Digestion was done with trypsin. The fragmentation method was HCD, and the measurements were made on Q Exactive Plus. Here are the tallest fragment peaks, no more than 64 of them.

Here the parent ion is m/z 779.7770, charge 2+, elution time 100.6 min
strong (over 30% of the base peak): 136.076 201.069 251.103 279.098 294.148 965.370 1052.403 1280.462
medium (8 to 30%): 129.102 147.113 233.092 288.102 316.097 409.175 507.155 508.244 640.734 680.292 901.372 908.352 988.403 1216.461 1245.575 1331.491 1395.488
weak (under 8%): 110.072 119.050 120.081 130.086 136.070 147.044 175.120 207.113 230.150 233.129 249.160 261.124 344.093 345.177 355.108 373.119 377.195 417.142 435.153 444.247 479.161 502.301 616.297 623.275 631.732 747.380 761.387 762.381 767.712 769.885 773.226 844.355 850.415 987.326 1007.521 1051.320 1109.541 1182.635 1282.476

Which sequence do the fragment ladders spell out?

Given a precursor m/z of 779.7770 and a charge of 2+, the neutral mass equals 1557.539 Da.

For the y series, read from the C-terminus and start from water plus a proton (19.018):
y1 147.113: +128.095 = K
y2 294.148: +147.035 = M(+15.99)
y3 409.175: +115.027 = D
y4 508.244: +99.069 = V
y5 623.275: +115.031 = D
y6 680.292: +57.017 = G
y7 908.352: +228.060 = C(+125.05)
y8 965.370: +57.018 = G
y9 1052.403: +87.033 = S
y10 1280.462: +228.059 = C(+125.05)
y11 1395.488: +115.026 = D
Intact peptide (MH+) less the final y ion: 163.06 = Y

The b ions, taken from the N-terminus, build up from a proton (1.007):
b2 279.098: +278.091 = a gap consistent with D + Y, or F + M, or M + M(+15.99)
b3 507.155: +228.057 = C(+125.05)
b(n) 1051.320: +544.165 = an unread stretch

The matching sequence is YDC[Nethylmaleimide]SGC[Nethylmaleimide]GDVDM[Oxidation]K, which has a calculated mass of 1557.542 Da.

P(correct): 99%
Fragment annotation: 147.113 -> y1+ | 294.148 -> y2+ | 409.175 -> y3+ | 508.244 -> y4+ | 623.275 -> y5+ | 680.292 -> y6+ | 908.352 -> y7+ | 965.370 -> y8+ | 1052.403 -> y9+ | 1280.462 -> y10+ | 640.734 -> y10++ | 1395.488 -> y11+ | 279.098 -> b2+ | 507.155 -> b3+ | 1051.320 -> b8+ | 129.102 -> y1-H2O+ | 130.086 -> y1-NH3+ | 230.150 -> y2-CH4SO+ | 345.177 -> y3-CH4SO+ | 444.247 -> y4-CH4SO+ | 616.297 -> y6-CH4SO+ | 844.355 -> y7-CH4SO+ | 901.372 -> y8-CH4SO+ | 988.403 -> y9-CH4SO+ | 1216.461 -> y10-CH4SO+ | 631.732 -> y10-H2O++ | 1331.491 -> y11-CH4SO+ | 251.103 -> a2+ | 479.161 -> a3+ | 288.102 -> int(C[Nethylmaleimide]S-CO) | 316.097 -> int(C[Nethylmaleimide]S) | 344.093 -> int(DC[Nethylmaleimide]) | 355.108 -> int(C[Nethylmaleimide]SG-H2O) | 373.119 -> int(C[Nethylmaleimide]SG) | 136.076 -> imm Y